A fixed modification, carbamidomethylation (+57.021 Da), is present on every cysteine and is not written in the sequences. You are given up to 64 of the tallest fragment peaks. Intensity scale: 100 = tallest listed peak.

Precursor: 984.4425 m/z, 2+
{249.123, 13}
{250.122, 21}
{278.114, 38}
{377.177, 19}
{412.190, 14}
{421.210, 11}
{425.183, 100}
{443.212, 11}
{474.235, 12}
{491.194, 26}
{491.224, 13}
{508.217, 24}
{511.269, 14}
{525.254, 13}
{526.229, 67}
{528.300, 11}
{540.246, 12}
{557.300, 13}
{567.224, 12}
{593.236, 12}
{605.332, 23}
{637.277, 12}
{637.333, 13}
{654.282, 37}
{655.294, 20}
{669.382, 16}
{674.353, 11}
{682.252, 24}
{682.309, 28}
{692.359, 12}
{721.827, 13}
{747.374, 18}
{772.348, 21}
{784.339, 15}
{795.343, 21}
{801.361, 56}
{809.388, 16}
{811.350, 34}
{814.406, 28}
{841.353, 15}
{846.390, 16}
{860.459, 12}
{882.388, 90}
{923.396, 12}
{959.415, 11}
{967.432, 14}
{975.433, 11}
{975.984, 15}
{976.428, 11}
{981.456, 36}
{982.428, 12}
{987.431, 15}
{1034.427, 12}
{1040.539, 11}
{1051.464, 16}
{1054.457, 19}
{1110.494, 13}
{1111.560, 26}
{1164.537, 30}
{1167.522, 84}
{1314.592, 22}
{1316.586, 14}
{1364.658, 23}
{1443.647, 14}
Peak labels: 682.309: y5; 811.350: y6 +E; 882.388: y7 +A; 981.456: y8 +V; 1110.494: y9 +E; 1167.522: y10 +G; 1314.592: y11 +F; 721.827: y12 2+ +Q; 772.348: y13 2+ +T; 278.114: b2 +NY; 425.183: b3 +F; 526.229: b4 +T; 654.282: b5 +Q; 801.361: b6 +F; 987.431: b8 +GE; 508.217: b4-H2O; 784.339: b6-NH3; 841.353: b7-NH3; 250.122: a2; 975.433: precursor-H2O 2+; 249.123: internal FT; 412.190: internal YFT; 540.246: internal YFTQ
Proposed sequence: NYFTQFGEVAECMIMK (confidence 0.99)
Molecular formula: C87H130N20O26S3; Theoretical neutral mass: 1966.8627 Da; Share of listed intensity explained: 55%; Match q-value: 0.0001; Stretches of unproven order: N1-Y2, C12-K16

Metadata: Material from Adineta vaga was analysed. The sample: material: whole animal soluble protein extract. Proteins were digested with trypsin. Instrument for these spectra: timsTOF Pro.